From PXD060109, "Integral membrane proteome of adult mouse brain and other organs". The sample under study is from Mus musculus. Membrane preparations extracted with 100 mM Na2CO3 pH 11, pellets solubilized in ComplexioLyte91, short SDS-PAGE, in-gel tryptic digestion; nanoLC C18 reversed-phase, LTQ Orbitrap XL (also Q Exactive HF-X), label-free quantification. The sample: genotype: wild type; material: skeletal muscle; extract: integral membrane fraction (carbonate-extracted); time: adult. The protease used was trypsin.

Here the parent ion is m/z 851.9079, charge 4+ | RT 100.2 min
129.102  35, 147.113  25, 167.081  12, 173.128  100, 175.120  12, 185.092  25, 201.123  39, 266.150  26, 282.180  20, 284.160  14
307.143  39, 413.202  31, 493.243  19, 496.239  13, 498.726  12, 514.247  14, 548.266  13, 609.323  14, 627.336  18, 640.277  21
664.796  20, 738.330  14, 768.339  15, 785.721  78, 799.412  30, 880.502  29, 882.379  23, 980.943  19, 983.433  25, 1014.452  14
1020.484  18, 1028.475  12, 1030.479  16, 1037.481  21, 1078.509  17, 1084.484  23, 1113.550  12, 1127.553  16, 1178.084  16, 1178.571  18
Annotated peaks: y1-18 at 129.102 | y1 at 147.113 | PS-18 internal at 167.081 | a2 at 173.128 | PS internal at 185.092 | b2 at 201.123 | PSV-18 internal at 266.150 | PSV internal at 284.160 | y2 at 307.143 | PSVE internal at 413.202 | y4 at 493.243 | PSVET internal at 514.247 | PSVETL internal at 627.336 | y5 at 640.277 | y6 at 768.339 | y7 at 882.379 | y17^2+ at 980.943 | y8 at 983.433 | y18-18^2+ at 1028.475 | y18^2+ at 1037.481 | y19-17^2+ at 1078.509 | y9 at 1084.484
Candidate: SLPSVETLGC[Carbamidomethyl]TSVIC[Propionamide]SDKTGTLTTNQM[Oxidation]SVC[Carbamidomethyl]K
Estimated confidence: unlikely